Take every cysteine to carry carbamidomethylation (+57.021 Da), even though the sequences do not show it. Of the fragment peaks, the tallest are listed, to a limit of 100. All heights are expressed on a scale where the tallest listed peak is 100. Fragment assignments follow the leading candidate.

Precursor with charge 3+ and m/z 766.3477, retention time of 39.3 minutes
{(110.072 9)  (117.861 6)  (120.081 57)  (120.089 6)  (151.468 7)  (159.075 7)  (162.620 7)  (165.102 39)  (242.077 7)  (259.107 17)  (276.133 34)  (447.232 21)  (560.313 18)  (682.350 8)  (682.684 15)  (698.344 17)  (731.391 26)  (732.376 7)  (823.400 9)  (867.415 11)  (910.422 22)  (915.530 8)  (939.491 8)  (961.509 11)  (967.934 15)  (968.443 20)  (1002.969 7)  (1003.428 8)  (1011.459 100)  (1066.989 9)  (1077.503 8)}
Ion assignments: y4 447.23; y5 +L 560.31; y9 961.51; y13++ 698.34; y15++ +SY 823.40; y17++ +SS 910.42; y18++ +D 967.93; y19++ +S 1011.46; b2 +FQ 276.13; b2-NH3 259.11; F immonium 120.08; y18++ isotope 968.44
Putative peptide: FQSDSSSYPTVDSNSLLGQSR and a sodium ion in place of a proton (+21.982 Da), position not fixed by the fragments
Est. probability: 40%
Other contenders: none

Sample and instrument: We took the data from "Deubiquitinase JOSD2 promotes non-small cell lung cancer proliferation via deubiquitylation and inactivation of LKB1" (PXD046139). The sample was prepared from Homo sapiens. Experimental condition: material: cell lysate affinity pull-down. The enzyme used for digestion was trypsin. MS instrument: Q Exactive Plus | fragmentation: HCD.